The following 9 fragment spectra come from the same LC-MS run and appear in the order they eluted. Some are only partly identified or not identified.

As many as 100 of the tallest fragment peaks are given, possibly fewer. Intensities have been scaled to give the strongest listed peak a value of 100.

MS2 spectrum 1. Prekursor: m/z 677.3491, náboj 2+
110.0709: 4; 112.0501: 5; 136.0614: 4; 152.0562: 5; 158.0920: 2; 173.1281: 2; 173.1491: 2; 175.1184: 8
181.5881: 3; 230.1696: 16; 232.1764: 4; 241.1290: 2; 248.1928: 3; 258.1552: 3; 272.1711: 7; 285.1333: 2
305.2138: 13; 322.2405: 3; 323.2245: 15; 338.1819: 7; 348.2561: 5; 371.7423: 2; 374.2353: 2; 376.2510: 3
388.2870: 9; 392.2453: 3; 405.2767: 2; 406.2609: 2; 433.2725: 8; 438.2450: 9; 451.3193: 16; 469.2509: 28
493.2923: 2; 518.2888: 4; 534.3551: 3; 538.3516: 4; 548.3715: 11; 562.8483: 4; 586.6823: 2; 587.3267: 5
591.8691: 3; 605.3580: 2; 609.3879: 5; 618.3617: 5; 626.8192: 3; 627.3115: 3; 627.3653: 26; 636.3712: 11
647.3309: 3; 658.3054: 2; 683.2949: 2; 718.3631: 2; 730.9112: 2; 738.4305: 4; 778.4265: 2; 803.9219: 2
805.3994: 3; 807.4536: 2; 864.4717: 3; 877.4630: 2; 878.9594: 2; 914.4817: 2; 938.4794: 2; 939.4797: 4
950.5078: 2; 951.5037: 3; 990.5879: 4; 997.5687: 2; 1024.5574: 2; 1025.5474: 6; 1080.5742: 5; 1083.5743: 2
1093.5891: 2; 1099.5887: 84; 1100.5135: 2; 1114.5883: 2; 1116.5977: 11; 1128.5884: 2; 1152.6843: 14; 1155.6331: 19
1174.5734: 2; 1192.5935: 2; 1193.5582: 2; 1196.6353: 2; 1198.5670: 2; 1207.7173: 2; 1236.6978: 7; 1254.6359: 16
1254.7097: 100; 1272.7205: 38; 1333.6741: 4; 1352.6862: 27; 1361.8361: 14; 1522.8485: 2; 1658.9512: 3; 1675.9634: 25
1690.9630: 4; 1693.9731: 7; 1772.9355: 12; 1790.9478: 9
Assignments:
- cleaved tag, 305.2138
- b1, 392.2453
- y1, 451.3193
- b3-H3PO4, 518.2888
- y2, 538.3516
- y3, 609.3879
- b4-H3PO4, 647.3309
- b5-H3PO4, 718.3631
- y4, 738.4305
- b6-H3PO4, 805.3994
- y5-H3PO4, 807.4536
- y6-H3PO4, 864.4717
Rank 1: [TMTpro]-SGS[Phospho]EASK[TMTpro]
Match confidence: high

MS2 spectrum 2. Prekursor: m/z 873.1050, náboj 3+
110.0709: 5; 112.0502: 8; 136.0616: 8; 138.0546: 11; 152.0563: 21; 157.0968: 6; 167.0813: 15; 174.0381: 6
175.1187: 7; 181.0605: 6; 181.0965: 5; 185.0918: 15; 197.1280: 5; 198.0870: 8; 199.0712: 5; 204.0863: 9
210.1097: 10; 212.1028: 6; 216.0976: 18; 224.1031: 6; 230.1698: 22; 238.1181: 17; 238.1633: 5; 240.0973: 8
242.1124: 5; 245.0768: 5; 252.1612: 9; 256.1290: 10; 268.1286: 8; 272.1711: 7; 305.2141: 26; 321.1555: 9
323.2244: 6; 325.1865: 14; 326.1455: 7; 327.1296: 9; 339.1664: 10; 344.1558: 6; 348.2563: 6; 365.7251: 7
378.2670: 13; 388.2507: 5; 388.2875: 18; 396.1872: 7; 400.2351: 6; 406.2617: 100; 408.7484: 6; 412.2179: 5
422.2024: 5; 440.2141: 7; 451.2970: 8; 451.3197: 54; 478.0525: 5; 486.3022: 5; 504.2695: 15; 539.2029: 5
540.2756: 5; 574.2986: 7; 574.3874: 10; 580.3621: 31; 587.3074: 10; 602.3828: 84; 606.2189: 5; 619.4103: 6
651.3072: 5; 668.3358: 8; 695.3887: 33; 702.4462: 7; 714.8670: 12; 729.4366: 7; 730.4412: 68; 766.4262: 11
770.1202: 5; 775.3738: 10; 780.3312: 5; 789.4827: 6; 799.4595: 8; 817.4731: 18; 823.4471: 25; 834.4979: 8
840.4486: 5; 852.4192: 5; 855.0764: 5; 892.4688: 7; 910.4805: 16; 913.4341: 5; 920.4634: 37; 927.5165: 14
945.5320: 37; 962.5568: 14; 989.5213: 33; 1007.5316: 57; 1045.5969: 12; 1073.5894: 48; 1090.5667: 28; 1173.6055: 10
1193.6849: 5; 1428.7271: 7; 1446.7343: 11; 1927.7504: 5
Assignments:
- PS-CO internal, 157.0968
- PS-H2O internal, 167.0813
- PS internal, 185.0918
- PV internal, 197.1280
- QS-H2O internal, 198.0870
- QS internal, 216.0976
- PSG-H2O internal, 224.1031
- PSA-H2O internal, 238.1181
- PSG internal, 242.1124
- DE internal, 245.0768
- PSA internal, 256.1290
- cleaved tag, 305.2141
- PVQ internal, 325.1865
- QSQ-H2O internal, 326.1455
- QSQ internal, 344.1558
- a1, 378.2670
- b1, 406.2617
- PVQS internal, 412.2179
- y1, 451.3197
- y7(2+), 504.2695
- PVQSQ internal, 540.2756
- a3, 574.3874
- y2, 580.3621
- b3, 602.3828
- PVQSQQ internal, 668.3358
- y3, 695.3887
- a4, 702.4462
- b4, 730.4412
- y4, 766.4262
- a5, 789.4827
- b5-H2O, 799.4595
- b5, 817.4731
- y5, 823.4471
- precursor-H3PO4(3+), 840.4486
- y6-H2O, 892.4688
- y6, 910.4805
- b6-H2O, 927.5165
- b6, 945.5320
- y7-H2O, 989.5213
- y7, 1007.5316
- a7, 1045.5969
- b7, 1073.5894
- y8-H3PO4, 1090.5667
- y12-H3PO4, 1446.7343
Rank 1: [TMTpro]-TPVQSQQPSATT[Phospho]PSGADEK[TMTpro]
Match confidence: moderate
Next best: [TMTpro]-TPVQSQQPS[Phospho]ATTPSGADEK[TMTpro] (very low); [TMTpro]-TPVQSQQPSAT[Phospho]TPSGADEK[TMTpro] (very low)
The doubt is over which residue is modified.

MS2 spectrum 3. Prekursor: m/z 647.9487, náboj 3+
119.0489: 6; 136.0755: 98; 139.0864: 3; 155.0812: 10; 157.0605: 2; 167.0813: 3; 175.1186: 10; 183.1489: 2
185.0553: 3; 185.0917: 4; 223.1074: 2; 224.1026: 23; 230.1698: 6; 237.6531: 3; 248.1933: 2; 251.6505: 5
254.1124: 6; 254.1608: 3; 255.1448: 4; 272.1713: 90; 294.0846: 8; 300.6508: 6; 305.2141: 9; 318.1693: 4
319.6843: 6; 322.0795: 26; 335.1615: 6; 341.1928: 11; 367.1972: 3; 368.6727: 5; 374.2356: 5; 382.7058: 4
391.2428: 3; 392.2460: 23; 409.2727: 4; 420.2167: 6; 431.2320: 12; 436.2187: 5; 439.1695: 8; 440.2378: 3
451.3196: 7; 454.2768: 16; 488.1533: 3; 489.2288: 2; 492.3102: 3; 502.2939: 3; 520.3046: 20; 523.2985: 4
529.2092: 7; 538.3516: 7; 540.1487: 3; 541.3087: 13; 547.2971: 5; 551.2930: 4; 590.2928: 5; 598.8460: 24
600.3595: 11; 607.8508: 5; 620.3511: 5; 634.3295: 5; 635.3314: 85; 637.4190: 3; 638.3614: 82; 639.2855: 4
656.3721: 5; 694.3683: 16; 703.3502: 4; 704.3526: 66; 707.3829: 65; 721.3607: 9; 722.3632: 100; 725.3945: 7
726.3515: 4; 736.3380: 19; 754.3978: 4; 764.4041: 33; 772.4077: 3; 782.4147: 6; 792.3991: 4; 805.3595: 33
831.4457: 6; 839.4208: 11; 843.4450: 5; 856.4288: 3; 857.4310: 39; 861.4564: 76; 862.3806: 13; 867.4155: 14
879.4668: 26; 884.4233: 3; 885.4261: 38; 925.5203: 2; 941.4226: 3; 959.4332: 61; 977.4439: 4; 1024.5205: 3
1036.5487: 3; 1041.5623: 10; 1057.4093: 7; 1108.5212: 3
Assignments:
- Y immonium, 136.0755
- PG internal, 155.0812
- PS-H2O internal, 167.0813
- y1, 175.1186
- PS internal, 185.0917
- y2-H2O, 254.1608
- y2-NH3, 255.1448
- y2, 272.1713
- cleaved tag, 305.2141
- y6-H3PO4(2+), 319.6843
- PGS[Phospho] internal, 322.0795
- y3-H3PO4, 341.1928
- y6(2+), 368.6727
- b1, 392.2460
- y3, 439.1695
- y4-H3PO4, 454.2768
- a2, 492.3102
- b2-H2O, 502.2939
- b2, 520.3046
- y9(2+), 529.2092
- y5-H3PO4, 541.3087
- b3, 635.3314
- y6-H3PO4, 638.3614
- y5, 639.2855
- a4, 694.3683
- b4-H2O, 704.3526
- b4, 722.3632
- y6, 736.3380
- y7-H3PO4, 805.3595
- a5, 857.4310
- y8-H3PO4, 862.3806
- b5-H2O, 867.4155
- b5, 885.4261
- y9-H3PO4, 959.4332
- y9, 1057.4093
- b8-H3PO4, 1108.5212
Rank 1: [TMTpro]-SQDSYPGS[Phospho]PSLS[Phospho]PR
Match confidence: very high

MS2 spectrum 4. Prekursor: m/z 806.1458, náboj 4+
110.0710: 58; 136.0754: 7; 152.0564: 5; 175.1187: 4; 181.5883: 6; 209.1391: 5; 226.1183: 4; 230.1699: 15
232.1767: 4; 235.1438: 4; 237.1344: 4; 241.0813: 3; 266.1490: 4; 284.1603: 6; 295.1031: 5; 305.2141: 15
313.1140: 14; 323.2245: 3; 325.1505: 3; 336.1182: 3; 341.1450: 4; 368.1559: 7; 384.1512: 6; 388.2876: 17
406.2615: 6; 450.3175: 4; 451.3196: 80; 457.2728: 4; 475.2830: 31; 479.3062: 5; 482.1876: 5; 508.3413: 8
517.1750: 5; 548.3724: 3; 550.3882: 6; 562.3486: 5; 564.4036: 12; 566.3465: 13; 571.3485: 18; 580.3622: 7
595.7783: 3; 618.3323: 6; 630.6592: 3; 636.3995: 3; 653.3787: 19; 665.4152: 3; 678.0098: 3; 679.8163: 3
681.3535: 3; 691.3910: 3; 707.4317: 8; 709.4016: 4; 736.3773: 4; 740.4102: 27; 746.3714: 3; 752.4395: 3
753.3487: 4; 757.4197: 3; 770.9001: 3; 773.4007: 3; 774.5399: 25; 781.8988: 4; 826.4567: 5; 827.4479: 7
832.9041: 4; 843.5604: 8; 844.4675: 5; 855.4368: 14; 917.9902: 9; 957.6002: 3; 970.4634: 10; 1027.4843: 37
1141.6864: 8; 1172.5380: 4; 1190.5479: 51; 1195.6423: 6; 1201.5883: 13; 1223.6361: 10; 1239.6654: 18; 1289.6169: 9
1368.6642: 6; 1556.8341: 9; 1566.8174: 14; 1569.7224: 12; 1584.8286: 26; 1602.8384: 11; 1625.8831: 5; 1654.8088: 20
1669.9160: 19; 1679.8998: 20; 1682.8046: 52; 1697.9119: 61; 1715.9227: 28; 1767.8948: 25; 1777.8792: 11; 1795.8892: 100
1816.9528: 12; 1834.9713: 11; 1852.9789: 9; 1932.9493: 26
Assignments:
- H immonium, 110.0710
- Y immonium, 136.0754
- HV-CO internal, 209.1391
- HV internal, 237.1344
- cleaved tag, 305.2141
- YGD internal, 336.1182
- b1, 406.2615
- y1, 451.3196
- b2-H3PO4, 475.2830
- y2, 566.3465
- y8(2+), 595.7783
- y3, 653.3787
- b17(3+), 678.0098
- b10(2+), 679.8163
- b13-H3PO4(2+), 736.3773
- y4, 740.4102
- b4-H2O, 753.3487
- b14-H2O(2+), 832.9041
- y5, 855.4368
- b16-H3PO4(2+), 917.9902
- y6, 970.4634
- y7, 1027.4843
- y8-H2O, 1172.5380
- y8, 1190.5479
- y9, 1289.6169
- b13, 1569.7224
- b14-H3PO4, 1584.8286
- a14, 1654.8088
- b14, 1682.8046
- b15-H3PO4, 1697.9119
- a15, 1767.8948
- b15-H2O, 1777.8792
- b15, 1795.8892
- b16-H3PO4, 1834.9713
- b16, 1932.9493
Rank 1: [TMTpro]-TS[Phospho]PTSGEGTRPGGIIHVYGDDSSDK[TMTpro]
Match confidence: high
Next best: [TMTpro]-TSPTS[Phospho]GEGTRPGGIIHVYGDDSSDK[TMTpro] (very low)
The doubt is over which residue is modified.

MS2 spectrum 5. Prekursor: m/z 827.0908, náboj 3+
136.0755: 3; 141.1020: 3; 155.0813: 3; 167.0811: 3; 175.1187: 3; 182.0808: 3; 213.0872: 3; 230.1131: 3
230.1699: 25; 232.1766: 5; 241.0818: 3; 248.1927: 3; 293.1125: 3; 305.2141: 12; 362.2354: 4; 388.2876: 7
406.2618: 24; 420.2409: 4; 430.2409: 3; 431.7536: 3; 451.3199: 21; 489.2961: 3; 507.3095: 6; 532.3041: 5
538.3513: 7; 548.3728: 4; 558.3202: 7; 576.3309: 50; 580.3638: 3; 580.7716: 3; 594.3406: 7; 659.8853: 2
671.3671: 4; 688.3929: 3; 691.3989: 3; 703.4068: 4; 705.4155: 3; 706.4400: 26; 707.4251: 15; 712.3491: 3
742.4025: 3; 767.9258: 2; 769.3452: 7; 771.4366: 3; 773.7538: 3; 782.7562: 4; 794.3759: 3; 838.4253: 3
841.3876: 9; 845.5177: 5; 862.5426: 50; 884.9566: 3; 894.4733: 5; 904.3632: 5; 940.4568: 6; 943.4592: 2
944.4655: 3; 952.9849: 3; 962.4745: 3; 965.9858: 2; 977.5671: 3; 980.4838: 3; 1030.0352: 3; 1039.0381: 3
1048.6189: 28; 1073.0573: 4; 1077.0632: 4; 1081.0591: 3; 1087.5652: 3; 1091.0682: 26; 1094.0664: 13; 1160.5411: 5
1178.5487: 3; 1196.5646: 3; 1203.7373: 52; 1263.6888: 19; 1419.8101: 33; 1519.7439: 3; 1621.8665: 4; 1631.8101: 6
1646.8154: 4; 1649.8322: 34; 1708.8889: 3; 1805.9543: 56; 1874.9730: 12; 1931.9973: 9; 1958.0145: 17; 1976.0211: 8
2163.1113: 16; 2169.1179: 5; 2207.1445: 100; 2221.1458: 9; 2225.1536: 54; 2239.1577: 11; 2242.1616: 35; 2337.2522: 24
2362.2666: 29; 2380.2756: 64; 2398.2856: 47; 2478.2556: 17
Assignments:
- cleaved tag, 305.2141
- b1, 406.2618
- y1, 451.3199
- b2, 507.3095
- y2, 538.3513
- b3-H2O, 576.3309
- b3, 594.3406
- y9(2+), 659.8853
- b4, 691.3989
- y4, 706.4400
- y11(2+), 767.9258
- b13-H3PO4(2+), 838.4253
- y5-NH3, 845.5177
- y5, 862.5426
- y14-H3PO4(2+), 894.4733
- y14(2+), 943.4592
- b7-H3PO4, 962.4745
- b16-H3PO4(2+), 965.9858
- y6, 977.5671
- b9-H3PO4, 1178.5487
- y8, 1203.7373
- y10, 1419.8101
- b12-H3PO4, 1519.7439
- y12, 1621.8665
- y15-H3PO4, 1874.9730
- y16-H3PO4, 1976.0211
Rank 1: [TMTpro]-TTSPS[Phospho]SDTDLLDRPASK[TMTpro]
Match confidence: moderate
Next best: [TMTpro]-TTSPSS[Phospho]DTDLLDRPASK[TMTpro] (very low)
The doubt is over which residue is modified.

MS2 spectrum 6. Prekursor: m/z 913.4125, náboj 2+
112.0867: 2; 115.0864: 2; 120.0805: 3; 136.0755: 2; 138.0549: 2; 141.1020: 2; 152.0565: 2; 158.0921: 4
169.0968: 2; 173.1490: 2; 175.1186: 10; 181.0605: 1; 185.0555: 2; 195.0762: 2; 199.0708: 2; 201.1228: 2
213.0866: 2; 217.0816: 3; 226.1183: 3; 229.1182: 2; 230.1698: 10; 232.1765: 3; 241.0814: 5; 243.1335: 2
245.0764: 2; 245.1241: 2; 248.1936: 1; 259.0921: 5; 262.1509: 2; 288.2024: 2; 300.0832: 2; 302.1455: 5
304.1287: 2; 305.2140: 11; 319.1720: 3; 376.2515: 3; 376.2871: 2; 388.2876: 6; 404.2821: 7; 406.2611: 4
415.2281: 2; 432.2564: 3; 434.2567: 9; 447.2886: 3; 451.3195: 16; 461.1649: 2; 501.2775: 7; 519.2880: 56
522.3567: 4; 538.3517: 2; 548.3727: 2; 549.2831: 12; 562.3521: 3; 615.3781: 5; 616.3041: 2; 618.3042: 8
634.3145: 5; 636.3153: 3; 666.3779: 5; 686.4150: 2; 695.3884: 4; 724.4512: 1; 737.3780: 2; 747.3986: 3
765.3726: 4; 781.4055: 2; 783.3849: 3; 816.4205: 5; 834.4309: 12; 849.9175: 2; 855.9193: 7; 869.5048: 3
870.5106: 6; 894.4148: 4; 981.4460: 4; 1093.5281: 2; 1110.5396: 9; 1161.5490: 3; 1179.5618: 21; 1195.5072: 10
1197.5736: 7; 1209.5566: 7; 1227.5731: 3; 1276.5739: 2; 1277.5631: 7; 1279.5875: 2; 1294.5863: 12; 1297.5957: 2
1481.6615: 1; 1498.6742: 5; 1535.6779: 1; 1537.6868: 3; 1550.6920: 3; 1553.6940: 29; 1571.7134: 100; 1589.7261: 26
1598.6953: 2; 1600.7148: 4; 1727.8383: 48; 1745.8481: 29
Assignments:
- R-NH3 immonium, 112.0867
- F immonium, 120.0805
- y1-NH3, 158.0921
- y1, 175.1186
- y2-NH3, 245.1241
- y2, 262.1509
- y3-NH3, 302.1455
- cleaved tag, 305.2140
- y3, 319.1720
- a1, 406.2611
- y4-NH3, 415.2281
- y4, 432.2564
- b1, 434.2567
- y5-H2O, 501.2775
- y5, 519.2880
- b2, 549.2831
- y6-H2O, 616.3041
- b3-H3PO4, 618.3042
- y6, 634.3145
- y7, 747.3986
- b4-H3PO4, 765.3726
- y8-H2O, 816.4205
- y8, 834.4309
- b5-H3PO4, 894.4148
- b6-H3PO4, 981.4460
- y10, 1110.5396
- y11-H3PO4, 1179.5618
- b8-H3PO4, 1209.5566
- y12-H3PO4, 1294.5863
Rank 1: [TMTpro]-EDS[Phospho]FESLDSLGSR
Match confidence: high
Next best: [TMTpro]-EDSFES[Phospho]LDSLGSR (very low)
The doubt is over which residue is modified.

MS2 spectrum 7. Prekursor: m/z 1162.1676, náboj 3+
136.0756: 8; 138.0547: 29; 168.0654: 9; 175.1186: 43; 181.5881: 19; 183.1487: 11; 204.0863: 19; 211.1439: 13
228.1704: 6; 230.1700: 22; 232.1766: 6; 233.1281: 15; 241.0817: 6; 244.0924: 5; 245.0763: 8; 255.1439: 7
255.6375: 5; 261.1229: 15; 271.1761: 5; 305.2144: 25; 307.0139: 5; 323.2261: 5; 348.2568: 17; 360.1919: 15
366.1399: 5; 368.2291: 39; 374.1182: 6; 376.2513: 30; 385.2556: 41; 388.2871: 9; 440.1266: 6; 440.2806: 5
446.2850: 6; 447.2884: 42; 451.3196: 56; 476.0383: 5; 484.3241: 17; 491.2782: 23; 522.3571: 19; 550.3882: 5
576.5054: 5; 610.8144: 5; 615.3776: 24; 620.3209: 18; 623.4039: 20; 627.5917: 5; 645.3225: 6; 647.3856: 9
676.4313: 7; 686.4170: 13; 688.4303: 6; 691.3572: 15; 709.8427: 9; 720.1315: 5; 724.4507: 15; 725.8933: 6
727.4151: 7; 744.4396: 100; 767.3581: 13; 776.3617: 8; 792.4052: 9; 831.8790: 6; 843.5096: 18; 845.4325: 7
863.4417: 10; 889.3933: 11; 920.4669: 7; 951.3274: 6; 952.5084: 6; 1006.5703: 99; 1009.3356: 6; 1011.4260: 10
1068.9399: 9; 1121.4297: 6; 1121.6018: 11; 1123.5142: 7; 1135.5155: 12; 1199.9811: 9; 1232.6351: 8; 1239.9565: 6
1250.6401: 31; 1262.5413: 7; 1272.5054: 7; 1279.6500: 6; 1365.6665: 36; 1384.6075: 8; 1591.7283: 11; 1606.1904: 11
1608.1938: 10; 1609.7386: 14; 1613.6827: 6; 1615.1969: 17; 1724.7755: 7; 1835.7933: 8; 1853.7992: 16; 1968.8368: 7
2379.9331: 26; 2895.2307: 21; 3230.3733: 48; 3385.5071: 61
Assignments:
- Y immonium, 136.0756
- y1, 175.1186
- PL-CO internal, 183.1487
- PL internal, 211.1439
- PY-CO internal, 233.1281
- DE internal, 245.0763
- PY internal, 261.1229
- y2-NH3, 271.1761
- cleaved tag, 305.2144
- a1, 348.2568
- YVP internal, 360.1919
- y3-NH3, 368.2291
- EDE internal, 374.1182
- b1, 376.2513
- y3, 385.2556
- y4, 484.3241
- b2, 491.2782
- b10(2+), 610.8144
- b3, 620.3209
- b11-H3PO4(2+), 645.3225
- y5, 647.3856
- b4, 691.3572
- b12-H3PO4(2+), 709.8427
- y6-NH3, 727.4151
- y6, 744.4396
- b13-H3PO4(2+), 767.3581
- b5, 792.4052
- b14-H3PO4(2+), 831.8790
- y7, 843.5096
- b6-H2O, 845.4325
- b6, 863.4417
- b15-H3PO4(2+), 889.3933
- b7, 920.4669
- y8, 1006.5703
- b17-H3PO4(2+), 1011.4260
- b18-H3PO4(2+), 1068.9399
- y9, 1121.6018
- y10-H2O, 1232.6351
- b20(2+), 1239.9565
- y10, 1250.6401
- y22-H3PO4(2+), 1262.5413
- b21-H3PO4(2+), 1272.5054
- y11, 1365.6665
- y13-H2O, 1591.7283
- y13, 1609.7386
- b13-H2O, 1613.6827
- y14, 1724.7755
- y15-H2O, 1835.7933
- y15, 1853.7992
- y16, 1968.8368
Rank 1: [TMTpro]-ADEATAGGSRS[Phospho]EDEDEDDEDYVPYVPLR
Match confidence: high
Next best: [TMTpro]-ADEATAGGS[Phospho]RSEDEDEDDEDYVPYVPLR (very low)
The doubt is over which residue is modified.

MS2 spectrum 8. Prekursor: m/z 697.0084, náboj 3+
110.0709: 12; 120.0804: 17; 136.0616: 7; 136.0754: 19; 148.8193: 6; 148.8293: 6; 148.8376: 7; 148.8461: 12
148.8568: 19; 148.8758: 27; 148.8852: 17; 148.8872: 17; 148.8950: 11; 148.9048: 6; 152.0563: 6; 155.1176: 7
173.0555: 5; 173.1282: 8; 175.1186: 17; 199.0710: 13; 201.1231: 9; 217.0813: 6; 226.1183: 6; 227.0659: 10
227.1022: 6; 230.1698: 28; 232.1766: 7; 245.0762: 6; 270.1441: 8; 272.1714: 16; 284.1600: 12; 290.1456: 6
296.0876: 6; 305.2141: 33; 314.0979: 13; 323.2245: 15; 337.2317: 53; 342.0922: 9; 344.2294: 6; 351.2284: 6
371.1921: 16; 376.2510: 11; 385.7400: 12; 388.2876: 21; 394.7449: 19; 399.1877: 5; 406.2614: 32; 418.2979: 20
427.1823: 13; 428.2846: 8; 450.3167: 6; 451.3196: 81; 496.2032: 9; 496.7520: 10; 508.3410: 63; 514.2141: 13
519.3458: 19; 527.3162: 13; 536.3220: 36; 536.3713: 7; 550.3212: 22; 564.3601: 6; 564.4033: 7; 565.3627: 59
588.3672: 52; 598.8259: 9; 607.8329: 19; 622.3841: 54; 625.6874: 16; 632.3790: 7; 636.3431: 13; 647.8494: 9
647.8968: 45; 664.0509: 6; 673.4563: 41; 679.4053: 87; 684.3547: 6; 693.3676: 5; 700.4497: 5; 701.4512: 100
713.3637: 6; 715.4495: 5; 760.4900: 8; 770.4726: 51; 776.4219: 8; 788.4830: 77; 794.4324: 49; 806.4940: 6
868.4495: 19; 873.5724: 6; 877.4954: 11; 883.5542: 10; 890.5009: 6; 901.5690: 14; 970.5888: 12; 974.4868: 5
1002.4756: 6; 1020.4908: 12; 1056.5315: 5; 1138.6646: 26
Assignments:
- cleaved tag, 305.2141
- b1, 406.2614
- y1, 451.3196
- y8-H3PO4(2+), 496.7520
- y2, 508.3410
- b2, 519.3458
- y3, 565.3627
- b3-H3PO4, 588.3672
- y4, 622.3841
- y5, 679.4053
- b4-H3PO4, 701.4512
- y6-H2O, 776.4219
- b5-H3PO4, 788.4830
- y6, 794.4324
- b5-H2O, 868.4495
- b6-H3PO4, 901.5690
Rank 1: [TMTpro]-TLS[Phospho]ISLS[Phospho]EDGGGGK[TMTpro]
Match confidence: very high

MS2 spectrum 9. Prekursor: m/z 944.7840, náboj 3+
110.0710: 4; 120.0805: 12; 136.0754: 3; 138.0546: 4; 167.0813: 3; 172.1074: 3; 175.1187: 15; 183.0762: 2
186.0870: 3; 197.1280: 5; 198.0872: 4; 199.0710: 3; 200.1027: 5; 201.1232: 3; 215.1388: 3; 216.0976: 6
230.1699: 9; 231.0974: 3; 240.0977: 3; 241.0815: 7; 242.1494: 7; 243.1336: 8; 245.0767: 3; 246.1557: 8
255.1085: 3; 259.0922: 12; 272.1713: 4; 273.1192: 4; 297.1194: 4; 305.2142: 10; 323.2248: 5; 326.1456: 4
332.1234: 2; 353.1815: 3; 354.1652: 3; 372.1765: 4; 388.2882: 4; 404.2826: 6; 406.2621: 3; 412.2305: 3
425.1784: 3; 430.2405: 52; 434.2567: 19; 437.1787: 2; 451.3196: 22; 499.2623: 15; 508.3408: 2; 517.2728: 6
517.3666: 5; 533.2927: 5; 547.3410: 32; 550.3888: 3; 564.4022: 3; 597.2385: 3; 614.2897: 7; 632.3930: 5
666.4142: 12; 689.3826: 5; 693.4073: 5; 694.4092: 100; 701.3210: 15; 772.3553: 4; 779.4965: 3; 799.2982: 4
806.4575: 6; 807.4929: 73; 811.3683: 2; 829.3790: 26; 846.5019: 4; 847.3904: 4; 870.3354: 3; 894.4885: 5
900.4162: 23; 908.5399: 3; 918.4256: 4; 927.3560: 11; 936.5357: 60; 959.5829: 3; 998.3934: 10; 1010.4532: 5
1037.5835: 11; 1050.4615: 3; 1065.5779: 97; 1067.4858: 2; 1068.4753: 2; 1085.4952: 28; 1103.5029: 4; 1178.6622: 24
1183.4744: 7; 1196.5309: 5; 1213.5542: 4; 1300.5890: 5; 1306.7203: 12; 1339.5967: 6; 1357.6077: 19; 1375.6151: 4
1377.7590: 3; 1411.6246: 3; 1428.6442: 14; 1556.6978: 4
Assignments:
- F immonium, 120.0805
- QA-CO internal, 172.1074
- y1, 175.1187
- QG internal, 186.0870
- SQ-H2O internal, 198.0872
- QA internal, 200.1027
- IE-CO internal, 215.1388
- SQ internal, 216.0976
- EE-CO internal, 231.0974
- EE-H2O internal, 241.0815
- IQ internal, 242.1494
- IE internal, 243.1336
- y2, 246.1557
- GSQ-H2O internal, 255.1085
- EE internal, 259.0922
- GSQ internal, 273.1192
- cleaved tag, 305.2142
- IEE-H2O internal, 354.1652
- IEE internal, 372.1765
- a1, 406.2621
- y4-H2O, 412.2305
- y4, 430.2405
- b1, 434.2567
- y5-H3PO4, 499.2623
- b2, 547.3410
- y5, 597.2385
- y6-H3PO4, 614.2897
- a3, 666.4142
- b3, 694.4092
- y7-H3PO4, 701.3210
- y8-H3PO4, 772.3553
- a4, 779.4965
- y7, 799.2982
- b4, 807.4929
- y9-H3PO4, 829.3790
- y8, 870.3354
- y10-H3PO4, 900.4162
- a5, 908.5399
- y9, 927.3560
- b5, 936.5357
- y10, 998.3934
- a6, 1037.5835
- b6, 1065.5779
- y12-H3PO4, 1085.4952
- b7, 1178.6622
- y12, 1183.4744
- y13-H3PO4, 1213.5542
- y14-H3PO4, 1300.5890
- b8, 1306.7203
- y15-H3PO4, 1357.6077
- b9, 1377.7590
- y16-H3PO4, 1428.6442
- y17-H3PO4, 1556.6978
Rank 1: [TMTpro]-ELFIEEIQAGSQGQAGASDS[Phospho]PSAR
Match confidence: very high

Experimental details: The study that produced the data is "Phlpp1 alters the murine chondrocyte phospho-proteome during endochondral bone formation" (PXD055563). Organism(s): Mus musculus. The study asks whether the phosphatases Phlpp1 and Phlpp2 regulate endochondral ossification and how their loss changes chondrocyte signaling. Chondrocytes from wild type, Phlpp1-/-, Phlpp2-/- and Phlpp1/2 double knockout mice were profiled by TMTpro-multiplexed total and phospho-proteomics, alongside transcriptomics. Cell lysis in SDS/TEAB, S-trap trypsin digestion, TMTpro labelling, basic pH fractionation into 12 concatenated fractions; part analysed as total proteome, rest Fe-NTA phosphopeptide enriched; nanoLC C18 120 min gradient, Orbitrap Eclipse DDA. The sample: material: chondrocytes; extract: phosphopeptide enriched (Fe-NTA); fraction: 04. Protease for the digest: trypsin.